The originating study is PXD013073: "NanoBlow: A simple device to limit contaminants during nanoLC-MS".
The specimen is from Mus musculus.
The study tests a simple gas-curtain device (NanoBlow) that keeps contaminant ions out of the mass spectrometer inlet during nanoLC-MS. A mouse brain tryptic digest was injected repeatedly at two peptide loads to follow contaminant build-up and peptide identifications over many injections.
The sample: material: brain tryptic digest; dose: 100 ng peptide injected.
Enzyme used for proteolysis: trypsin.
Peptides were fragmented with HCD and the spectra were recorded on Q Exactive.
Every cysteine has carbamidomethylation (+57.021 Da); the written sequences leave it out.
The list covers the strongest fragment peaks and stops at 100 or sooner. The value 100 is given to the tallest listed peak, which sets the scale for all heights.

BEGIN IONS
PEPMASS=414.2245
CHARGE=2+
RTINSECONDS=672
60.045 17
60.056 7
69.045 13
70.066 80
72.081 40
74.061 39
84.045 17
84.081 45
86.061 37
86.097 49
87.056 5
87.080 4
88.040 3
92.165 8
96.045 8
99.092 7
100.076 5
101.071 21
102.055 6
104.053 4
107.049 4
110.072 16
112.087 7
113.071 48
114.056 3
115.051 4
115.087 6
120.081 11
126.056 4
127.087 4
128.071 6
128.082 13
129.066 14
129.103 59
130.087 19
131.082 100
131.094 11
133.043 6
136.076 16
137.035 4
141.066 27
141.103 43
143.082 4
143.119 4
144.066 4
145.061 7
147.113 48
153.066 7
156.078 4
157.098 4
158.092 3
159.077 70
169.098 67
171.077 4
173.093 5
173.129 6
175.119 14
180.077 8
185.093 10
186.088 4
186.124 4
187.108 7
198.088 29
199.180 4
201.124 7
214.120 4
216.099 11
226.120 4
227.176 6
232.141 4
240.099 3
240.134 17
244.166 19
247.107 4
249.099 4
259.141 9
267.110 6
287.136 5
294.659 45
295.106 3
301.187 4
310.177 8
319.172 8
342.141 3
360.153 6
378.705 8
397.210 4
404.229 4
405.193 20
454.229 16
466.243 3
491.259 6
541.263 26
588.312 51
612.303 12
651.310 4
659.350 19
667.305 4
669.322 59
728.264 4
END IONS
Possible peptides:
1. APAPSAASR (prob. 0.99)
PTMs: none | Formula: C34H58N12O12 | Intensity explained: 24% | Bond coverage: 6 of 8 | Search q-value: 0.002 | Source protein: Synapsin-2 (Syn2, Q64332) | Observed mass: 826.434 Da | Specificity: one end was not made by the enzyme | Order taken from the database: A6-S8
Assignments:
- imm(S), 60.045
- imm(P), 70.066
- imm(R-NH3), 112.087
- a2, 141.103
- y1-NH3, 158.092
- b2, 169.098
- y1, 175.119
- b3, 240.134
- y6(2+), 294.659
- y8(2+), 378.705
- y4, 404.229
- y5, 491.259
- y6, 588.312
- y7, 659.350